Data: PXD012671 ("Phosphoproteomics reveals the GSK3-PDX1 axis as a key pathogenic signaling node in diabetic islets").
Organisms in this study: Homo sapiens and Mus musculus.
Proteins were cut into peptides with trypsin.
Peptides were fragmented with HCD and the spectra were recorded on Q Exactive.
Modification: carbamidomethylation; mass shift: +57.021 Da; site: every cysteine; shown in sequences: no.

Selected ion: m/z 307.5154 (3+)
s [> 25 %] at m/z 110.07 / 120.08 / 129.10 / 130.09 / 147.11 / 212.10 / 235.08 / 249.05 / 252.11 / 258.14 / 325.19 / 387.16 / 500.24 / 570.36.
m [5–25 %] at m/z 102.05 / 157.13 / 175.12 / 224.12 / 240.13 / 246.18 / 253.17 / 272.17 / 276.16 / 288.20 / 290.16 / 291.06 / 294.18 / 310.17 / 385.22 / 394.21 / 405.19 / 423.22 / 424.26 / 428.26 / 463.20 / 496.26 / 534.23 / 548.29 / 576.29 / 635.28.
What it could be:
#1 VNHPNIVK 90%
Modifications: none | Elemental formula: C41H69N13O11 | Precursor error: +0.5 ppm | Intensity explained: 35% | Bonds covered: 3 of 7 | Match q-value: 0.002
Fragment matches: 110.07 = imm. H; 129.10 = y1-H2O; 130.09 = y1-NH3; 147.11 = y1; 246.18 = y2; 325.19 = int. PNI; 424.26 = int. PNIV; 463.20 = int. NHPN; 570.36 = y5